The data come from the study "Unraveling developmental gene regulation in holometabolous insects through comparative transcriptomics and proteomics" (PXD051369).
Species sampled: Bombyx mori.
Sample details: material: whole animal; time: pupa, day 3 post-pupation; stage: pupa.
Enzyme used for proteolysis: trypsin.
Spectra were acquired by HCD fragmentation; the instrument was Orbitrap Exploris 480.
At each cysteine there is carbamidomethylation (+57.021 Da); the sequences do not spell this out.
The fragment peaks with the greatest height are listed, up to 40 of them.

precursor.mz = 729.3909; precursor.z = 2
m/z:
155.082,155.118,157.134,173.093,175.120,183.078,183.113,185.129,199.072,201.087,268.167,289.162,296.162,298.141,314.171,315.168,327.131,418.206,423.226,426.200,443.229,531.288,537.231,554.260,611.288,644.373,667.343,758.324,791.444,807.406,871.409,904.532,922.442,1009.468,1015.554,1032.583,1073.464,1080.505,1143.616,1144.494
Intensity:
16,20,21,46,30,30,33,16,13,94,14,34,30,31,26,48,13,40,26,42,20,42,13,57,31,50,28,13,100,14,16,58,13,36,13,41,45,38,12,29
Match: [Delta:H(2)C(2)]-VGDQQLFLIENR (good)
Monoisotopic mass: 1456.7674 Da; Matched intensity: 50%; Residues whose order the peaks leave open: V1-G2
Fragment annotation:
  155.12 a(2)
  175.12 y(1)
  183.11 b(2)
  289.16 y(2)
  298.14 b(3)
  418.21 y(3)
  426.20 b(4)
  531.29 y(4)
  537.23 b(5)-NH3
  554.26 b(5)
  644.37 y(5)
  667.34 b(6)
  791.44 y(6)
  904.53 y(7)
  1015.55 y(8)-NH3
  1032.58 y(8)
  1143.62 y(9)-NH3